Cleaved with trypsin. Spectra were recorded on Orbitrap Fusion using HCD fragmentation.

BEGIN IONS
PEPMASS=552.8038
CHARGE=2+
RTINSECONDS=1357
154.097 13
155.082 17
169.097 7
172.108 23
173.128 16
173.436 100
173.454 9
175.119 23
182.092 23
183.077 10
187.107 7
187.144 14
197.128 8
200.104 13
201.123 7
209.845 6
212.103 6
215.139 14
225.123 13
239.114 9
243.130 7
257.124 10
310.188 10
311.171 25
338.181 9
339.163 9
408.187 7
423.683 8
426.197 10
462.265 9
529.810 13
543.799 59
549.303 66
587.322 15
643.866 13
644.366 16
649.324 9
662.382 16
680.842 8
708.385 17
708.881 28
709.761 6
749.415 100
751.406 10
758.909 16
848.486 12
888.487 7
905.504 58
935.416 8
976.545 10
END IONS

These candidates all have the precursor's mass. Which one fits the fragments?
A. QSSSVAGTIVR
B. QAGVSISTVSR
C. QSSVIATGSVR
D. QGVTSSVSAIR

Answer: B, QAGVSISTVSR. Matched b and y ions stand at 2 for A, 10 for B, 2 for C and 2 for D.

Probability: 99%
Annotation:
175.119: y1
462.265: y4
549.303: y5
662.382: y6
749.415: y7
848.486: y8
905.504: y9
976.545: y10
200.104: b2
257.124: b3
644.366: y6-H2O
888.487: y9-NH3
182.092: b2-H2O
183.077: b2-NH3
239.114: b3-H2O
338.181: b4-H2O
339.163: b4-NH3
426.197: b5-NH3
172.108: a2
543.799: precursor-H2O²⁺
169.097: int. VS-H2O
173.128: int. SI-CO
187.107: int. VS
201.123: int. SI